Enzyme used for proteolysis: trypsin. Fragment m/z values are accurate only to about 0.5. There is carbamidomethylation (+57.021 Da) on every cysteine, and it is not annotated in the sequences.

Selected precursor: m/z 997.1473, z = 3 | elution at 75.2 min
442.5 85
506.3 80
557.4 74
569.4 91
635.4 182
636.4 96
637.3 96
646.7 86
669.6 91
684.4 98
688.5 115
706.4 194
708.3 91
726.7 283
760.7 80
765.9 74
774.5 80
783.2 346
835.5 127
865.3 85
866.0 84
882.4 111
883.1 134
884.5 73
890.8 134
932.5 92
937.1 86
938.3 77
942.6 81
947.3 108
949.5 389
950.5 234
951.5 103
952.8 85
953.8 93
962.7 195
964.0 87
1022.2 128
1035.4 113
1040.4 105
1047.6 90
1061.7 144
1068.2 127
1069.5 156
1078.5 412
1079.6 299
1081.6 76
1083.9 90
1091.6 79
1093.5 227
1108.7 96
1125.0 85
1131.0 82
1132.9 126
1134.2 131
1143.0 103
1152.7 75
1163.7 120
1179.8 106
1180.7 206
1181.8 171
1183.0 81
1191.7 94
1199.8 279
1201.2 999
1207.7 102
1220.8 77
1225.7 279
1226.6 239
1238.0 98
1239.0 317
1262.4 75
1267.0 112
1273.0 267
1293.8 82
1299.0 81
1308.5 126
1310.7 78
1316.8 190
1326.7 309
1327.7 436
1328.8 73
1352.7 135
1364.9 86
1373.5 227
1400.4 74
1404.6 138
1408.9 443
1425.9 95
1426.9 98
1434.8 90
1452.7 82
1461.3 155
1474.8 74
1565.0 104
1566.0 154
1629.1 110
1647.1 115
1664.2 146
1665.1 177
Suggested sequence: AATTTFMTNQIGDVLVTFENEAEM[+15.9949]IAR
How sure: confident, 99%
Runners-up: nothing close
Precursor mass error: -0.3 ppm
Intensity explained: 29%
Bonds covered: 12 of 26
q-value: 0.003
Observed mass: 2988.420 Da
Ion assignments: 506.3 y4+, 635.4 y5+, 636.4 y5+ isotope, 688.5 y6-H2O+, 706.4 y6+, 783.2 b15++, 835.5 y7+, 883.1 b17++, 932.5 y8-NH3+, 949.5 y8+, 950.5 y8+ isotope, 1078.5 y9+, 1079.6 y9+ isotope, 1152.7 a11+, 1180.7 b11+, 1181.8 b11+ isotope, 1225.7 y10+, 1226.6 y10+ isotope, 1273.0 y22++, 1326.7 y11+, 1352.7 b13+